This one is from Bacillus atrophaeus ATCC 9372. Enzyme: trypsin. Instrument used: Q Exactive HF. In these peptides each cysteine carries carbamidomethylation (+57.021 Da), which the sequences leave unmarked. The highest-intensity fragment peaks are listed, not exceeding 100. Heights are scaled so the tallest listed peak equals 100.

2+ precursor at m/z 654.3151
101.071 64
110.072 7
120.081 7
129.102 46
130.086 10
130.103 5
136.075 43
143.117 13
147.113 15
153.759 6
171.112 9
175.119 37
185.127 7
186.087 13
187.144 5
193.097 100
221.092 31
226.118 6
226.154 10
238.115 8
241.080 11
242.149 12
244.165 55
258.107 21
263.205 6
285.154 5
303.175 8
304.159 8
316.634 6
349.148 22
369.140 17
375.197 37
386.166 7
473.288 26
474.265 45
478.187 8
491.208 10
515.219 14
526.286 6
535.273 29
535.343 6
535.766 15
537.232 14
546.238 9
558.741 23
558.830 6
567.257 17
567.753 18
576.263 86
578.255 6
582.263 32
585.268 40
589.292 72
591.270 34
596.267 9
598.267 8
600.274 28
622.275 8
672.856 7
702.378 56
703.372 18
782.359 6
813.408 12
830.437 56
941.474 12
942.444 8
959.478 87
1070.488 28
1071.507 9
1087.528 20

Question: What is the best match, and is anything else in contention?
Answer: GYQEQIDVAER [0.99]

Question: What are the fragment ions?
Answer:
101.071 → imm Q
136.075 → imm Y
143.117 → int VA-CO
171.112 → int VA
175.119 → y1
193.097 → a2
221.092 → b2
242.149 → int QI
258.107 → int QE
304.159 → y2
349.148 → b3
375.197 → y3
386.166 → int QEQ
474.265 → y4
478.187 → b4
535.273 → y9-H2O++
535.766 → y9-NH3++
589.292 → y5
702.378 → y6
813.408 → y7-NH3
830.437 → y7
941.474 → y8-H2O
942.444 → y8-NH3
959.478 → y8
1087.528 → y9

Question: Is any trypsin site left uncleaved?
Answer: No missed sites.

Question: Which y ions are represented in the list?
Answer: y1, y2, y3, y4, y5, y6, y7, y8 and y9.

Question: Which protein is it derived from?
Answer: Histidine ammonia-lyase (hutH, A0ABM5M2N5), residues 244 to 254.